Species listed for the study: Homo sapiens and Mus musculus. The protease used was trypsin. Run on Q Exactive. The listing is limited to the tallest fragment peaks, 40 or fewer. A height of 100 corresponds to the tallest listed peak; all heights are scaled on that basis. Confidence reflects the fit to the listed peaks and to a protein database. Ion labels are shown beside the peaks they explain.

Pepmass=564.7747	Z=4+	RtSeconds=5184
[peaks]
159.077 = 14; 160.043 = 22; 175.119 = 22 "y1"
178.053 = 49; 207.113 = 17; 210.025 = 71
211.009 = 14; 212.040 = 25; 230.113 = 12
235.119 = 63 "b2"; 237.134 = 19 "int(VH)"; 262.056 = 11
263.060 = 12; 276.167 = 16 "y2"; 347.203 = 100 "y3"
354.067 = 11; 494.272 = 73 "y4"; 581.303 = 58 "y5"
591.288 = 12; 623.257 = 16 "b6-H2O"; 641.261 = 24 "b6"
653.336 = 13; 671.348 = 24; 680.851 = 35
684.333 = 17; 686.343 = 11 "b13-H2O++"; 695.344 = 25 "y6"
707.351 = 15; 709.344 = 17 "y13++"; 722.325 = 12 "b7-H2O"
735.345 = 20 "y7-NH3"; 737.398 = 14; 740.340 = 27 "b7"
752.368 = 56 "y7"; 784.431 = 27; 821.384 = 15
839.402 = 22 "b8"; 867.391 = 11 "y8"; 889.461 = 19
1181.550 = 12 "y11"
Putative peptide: HPGSFDVVHVKDAN[+0.9840]GNSFATR
Certainty: 0.98
Alternatives: n/a
Mods: deamidation on N14
Elemental formula: C98H146N30O32
Calculated monoisotopic mass: 2255.0719 Da
Precursor error: -1.0 ppm
Matched intensity: 57%
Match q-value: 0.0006
Order taken from the database: H1-P2, G3-D6, H9-V10, K11-A13